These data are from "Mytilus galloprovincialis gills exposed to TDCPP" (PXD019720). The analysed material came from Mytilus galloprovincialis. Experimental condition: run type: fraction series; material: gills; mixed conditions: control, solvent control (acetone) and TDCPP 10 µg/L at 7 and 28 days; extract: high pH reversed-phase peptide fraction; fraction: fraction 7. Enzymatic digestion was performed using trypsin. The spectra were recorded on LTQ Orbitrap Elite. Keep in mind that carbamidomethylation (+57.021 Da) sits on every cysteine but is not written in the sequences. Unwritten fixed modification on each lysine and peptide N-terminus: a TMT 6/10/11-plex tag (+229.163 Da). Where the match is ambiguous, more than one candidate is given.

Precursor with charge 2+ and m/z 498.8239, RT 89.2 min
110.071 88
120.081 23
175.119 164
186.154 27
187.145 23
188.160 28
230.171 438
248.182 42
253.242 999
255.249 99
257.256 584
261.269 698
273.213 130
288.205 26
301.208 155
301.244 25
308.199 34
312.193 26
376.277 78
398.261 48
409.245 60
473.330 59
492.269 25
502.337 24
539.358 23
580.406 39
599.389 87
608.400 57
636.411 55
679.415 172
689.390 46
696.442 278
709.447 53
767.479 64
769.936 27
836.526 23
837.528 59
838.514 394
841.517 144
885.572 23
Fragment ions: 230.17: intact tag | 696.44: y6 | 679.42: y6-NH3 | 175.12: y1 | 301.21: b1 | 273.21: a1 | 599.39: y5 | 409.25: internal PPIT | 608.40: b4 | 709.45: b5 | 398.26: b2 | 580.41: a4 | 308.20: internal PPI | 288.21: y2 | 312.19: internal PIT | 502.34: y4
What it could be: {"APPITLR": 0.99}
Modified residues: only the fixed ones | Formula: C43[13C]4H82N11[15N]O11 | Explained intensity: 33% | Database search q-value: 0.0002 | Protein match: Eukaryotic translation initiation factor 2A (MGAL_10B076953, A0A8B6EZ91) | Location: 2-8 | Measured neutral mass: 995.633 Da | Order not shown by the fragments: none